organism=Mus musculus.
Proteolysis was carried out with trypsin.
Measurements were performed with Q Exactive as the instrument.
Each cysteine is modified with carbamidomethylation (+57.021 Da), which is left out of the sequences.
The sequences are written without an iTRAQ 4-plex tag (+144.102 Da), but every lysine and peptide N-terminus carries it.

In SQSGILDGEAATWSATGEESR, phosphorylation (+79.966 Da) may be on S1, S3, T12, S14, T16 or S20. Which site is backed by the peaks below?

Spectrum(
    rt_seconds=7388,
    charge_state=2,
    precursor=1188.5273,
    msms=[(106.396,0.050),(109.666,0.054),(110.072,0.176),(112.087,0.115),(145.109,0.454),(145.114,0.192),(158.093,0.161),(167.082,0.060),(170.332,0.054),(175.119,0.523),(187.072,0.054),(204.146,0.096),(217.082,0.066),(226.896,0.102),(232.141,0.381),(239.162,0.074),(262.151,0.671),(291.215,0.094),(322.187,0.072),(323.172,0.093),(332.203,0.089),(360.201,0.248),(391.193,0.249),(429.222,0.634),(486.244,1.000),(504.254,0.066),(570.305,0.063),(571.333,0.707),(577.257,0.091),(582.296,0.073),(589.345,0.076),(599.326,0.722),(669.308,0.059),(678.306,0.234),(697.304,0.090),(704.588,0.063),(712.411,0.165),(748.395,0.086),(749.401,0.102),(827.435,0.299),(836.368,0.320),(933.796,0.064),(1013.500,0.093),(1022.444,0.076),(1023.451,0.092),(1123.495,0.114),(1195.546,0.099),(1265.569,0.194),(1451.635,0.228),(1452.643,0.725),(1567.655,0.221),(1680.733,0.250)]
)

The ions b1 at 232.141 and b2 at 360.201 fit S3 and not S1. y10 at 1123.495, y12 at 1265.569 and y14 at 1451.635 can be explained by S3 but not by T12. y8 at 836.368, y12 at 1265.569 and y14 at 1451.635 can be explained by S3 but not by S14. S3 is the site: SQS(ph)GILDGEAATWSATGEESR.

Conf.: very high, 99%
Ions assigned:
mz,ion
175.119,y1 +R
262.151,y2 +S
391.193,y3 +E
577.257,y5 +GE
678.306,y6 +T
836.368,y8 +SA
1022.444,y9 +W
1123.495,y10 +T
1265.569,y12 +AA
1451.635,y14 +GE
232.141,b1 +S
360.201,b2 +Q
697.304,b5 +S(ph)GI
158.093,y1-NH3
429.222,b3-H3PO4
486.244,b4-H3PO4
599.326,b5-H3PO4
712.411,b6-H3PO4
827.435,b7-H3PO4
1013.500,b9-H3PO4
1680.733,b15-H2O
204.146,a1
332.203,a2
669.308,a5
187.072,internal-GE
217.082,internal-ES
112.087,immonium R-NH3
145.109,intact tag
1023.451,y9 iso1